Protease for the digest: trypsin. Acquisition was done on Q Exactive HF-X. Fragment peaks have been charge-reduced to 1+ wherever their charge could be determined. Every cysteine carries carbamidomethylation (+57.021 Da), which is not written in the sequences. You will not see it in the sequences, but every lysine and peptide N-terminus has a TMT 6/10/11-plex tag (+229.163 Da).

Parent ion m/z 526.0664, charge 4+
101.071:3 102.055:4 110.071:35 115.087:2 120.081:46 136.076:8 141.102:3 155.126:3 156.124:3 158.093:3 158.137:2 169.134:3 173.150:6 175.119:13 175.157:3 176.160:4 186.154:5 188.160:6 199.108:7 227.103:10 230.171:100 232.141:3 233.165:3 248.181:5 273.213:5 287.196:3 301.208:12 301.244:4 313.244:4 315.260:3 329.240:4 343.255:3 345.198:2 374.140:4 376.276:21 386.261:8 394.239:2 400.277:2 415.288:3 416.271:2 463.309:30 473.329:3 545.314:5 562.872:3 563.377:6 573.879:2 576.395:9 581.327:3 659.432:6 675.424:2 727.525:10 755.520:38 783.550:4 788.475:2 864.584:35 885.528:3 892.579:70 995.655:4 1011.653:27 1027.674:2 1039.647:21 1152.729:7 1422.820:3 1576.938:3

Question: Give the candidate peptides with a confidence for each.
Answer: APKHFLPEM[Oxidation]LSK
Assignment confidence: near certain
Lower-ranked matches: none close

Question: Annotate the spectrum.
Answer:
y1+: 376.28
y2+: 463.31
y3+: 576.40
b1+: 301.21
b3+: 755.52
b4+: 892.58
b5+: 1039.65
b6+: 1152.73
y4-CH4SO+: 659.43
y5-CH4SO+: 788.48
y6-CH4SO+: 885.53
a1+: 273.21
a3+: 727.53
a4+: 864.58
a5+: 1011.65
PE-CO internal: 199.11
PE internal: 227.10
PEM[Oxidation] internal: 374.14
imm E: 102.06
imm H: 110.07
imm F: 120.08
whole tag: 230.17